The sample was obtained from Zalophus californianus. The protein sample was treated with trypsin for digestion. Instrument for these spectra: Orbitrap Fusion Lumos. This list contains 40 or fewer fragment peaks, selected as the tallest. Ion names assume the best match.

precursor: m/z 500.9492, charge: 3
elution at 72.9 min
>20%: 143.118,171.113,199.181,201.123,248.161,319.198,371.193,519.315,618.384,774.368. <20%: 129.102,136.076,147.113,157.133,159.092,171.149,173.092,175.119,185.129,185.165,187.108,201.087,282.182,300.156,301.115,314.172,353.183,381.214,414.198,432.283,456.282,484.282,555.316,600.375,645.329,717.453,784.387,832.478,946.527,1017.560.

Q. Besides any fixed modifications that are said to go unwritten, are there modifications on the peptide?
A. No, nothing to report.

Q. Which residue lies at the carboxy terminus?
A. Lysine, symbol K.

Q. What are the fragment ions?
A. 147.113 y1, 248.161 y2, 319.198 y3, 432.283 y4, 519.315 y5, 618.384 y6, 717.453 y7, 832.478 y8, 946.527 y9, 1017.560 y10, 171.113 b2, 300.156 b3, 371.193 b4, 484.282 b5, 555.316 b6, 784.387 b8, 129.102 y1-H2O, 600.375 y6-H2O, 353.183 b4-H2O, 143.118 a2, 456.282 a5, 157.133 int AI-CO, 173.092 int AT, 185.129 int AI, 187.108 int VS, 201.087 int EA, 201.123 int SL, 301.115 int AND, 314.172 int LEA, 414.198 int IAND

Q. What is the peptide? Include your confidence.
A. GLEAIANDVVSLATK [0.99]

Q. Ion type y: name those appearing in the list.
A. y1, y2, y3, y4, y5, y6, y7, y8, y9 and y10.

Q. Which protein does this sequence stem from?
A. Acetyltransferase component of pyruvate dehydrogenase complex (DLAT, A0A6J2BUP4), residues 533 to 547.